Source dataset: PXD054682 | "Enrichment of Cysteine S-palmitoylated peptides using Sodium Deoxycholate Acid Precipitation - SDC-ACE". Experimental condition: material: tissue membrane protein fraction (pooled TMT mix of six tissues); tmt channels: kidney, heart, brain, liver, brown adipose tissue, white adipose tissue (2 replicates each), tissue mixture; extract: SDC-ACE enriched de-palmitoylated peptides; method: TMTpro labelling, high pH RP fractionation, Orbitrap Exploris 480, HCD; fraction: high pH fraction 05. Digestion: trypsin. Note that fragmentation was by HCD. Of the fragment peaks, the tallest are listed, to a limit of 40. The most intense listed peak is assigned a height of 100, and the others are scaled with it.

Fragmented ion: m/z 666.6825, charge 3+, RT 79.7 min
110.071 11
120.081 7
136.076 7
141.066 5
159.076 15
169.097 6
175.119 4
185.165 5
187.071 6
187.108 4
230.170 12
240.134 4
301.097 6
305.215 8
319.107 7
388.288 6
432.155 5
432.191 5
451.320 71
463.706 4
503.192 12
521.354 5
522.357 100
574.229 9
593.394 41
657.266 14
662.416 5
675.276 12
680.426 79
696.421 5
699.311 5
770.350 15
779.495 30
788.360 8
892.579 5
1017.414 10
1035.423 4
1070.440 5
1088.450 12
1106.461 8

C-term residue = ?
K, lysine.

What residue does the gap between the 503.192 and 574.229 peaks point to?
The gap amounts to 71.037; the matching residue is alanine (A) at residue mass 71.037.

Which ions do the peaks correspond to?
y1 +K[TMTpro] at 451.320, y2 +A at 522.357, y3 +A at 593.394, y4 +S at 680.426, y5 +V at 779.495, y6 +I at 892.579, b2 +AD at 187.071, b5 +MGG at 432.155, b6 +A at 503.192, b7 +A at 574.229, b8 +T at 675.276, b9 +I at 788.360, b11 +C[Carbamidomethyl]S at 1035.423, b12 +A at 1106.461, y4-H2O at 662.416, b8-H2O at 657.266, b9-H2O at 770.350, b11-H2O at 1017.414, b12-H2O at 1088.450, a2 at 159.076, VS-H2O internal at 169.097, VS internal at 187.108, C[Carbamidomethyl]SA-H2O internal at 301.097, C[Carbamidomethyl]SA internal at 319.107, IC[Carbamidomethyl]SA internal at 432.191, whole tag at 305.215

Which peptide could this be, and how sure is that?
ADMGGAATIC[Carbamidomethyl]SAIVSAAK[TMTpro]
Match confidence: confident
Other possibilities: n/a

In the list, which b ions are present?
b2, b5, b6, b7, b8, b9, b11 and b12.

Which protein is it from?
Cytosol aminopeptidase (Lap3, Q9CPY7, Mus musculus), residues 304 to 321.

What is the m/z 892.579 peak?
The peak at m/z 892.579 is the ion y6, which here means the last 6 residues (IVSAAK), charge 1+.